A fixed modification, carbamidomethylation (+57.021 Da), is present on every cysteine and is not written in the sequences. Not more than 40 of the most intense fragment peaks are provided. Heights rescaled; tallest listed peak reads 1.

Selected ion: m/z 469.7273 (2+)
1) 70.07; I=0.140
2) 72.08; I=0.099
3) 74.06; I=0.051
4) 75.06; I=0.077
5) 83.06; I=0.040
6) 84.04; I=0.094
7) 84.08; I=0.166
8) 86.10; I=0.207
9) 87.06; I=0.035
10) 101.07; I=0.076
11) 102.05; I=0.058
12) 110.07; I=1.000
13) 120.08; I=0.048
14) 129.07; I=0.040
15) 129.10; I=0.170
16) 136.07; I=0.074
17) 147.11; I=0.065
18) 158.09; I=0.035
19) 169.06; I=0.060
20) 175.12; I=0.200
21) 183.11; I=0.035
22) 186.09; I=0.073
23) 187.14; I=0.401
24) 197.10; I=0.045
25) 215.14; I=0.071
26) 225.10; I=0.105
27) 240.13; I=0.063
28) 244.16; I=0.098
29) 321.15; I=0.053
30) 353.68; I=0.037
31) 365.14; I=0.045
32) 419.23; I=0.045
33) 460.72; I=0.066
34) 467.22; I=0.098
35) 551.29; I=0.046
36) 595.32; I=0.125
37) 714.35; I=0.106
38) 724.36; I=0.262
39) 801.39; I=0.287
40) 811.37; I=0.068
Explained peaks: 110.07 is immonium H; 801.39 is y6; 175.12 is y1; 714.35 is y5; 225.10 is b2; 72.08 is immonium V; 136.07 is immonium Y; 460.72 is p-18^2; 321.15 is y2-17; 551.29 is y4; 197.10 is a2; 365.14 is internal SYN; 158.09 is y1-17; 87.06 is immonium N
Top candidate: HSYNVYR
Conf.: confident
Modified residues: none | Chemical formula: C42H59N13O12 | Protein match: Paramyosin (MEDL_24660, A0A8S3RM96) | Taxon: Mytilus edulis | Order taken from the database: N4-Y6

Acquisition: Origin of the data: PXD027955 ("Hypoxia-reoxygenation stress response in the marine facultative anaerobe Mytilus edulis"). Species: Mytilus edulis. Conditions of this sample: material: digestive gland mitochondria; extract: phosphoprotein enrichment; treatment: normoxic control. Digestion protease: trypsin. Tandem mass spectra were obtained on Q Exactive.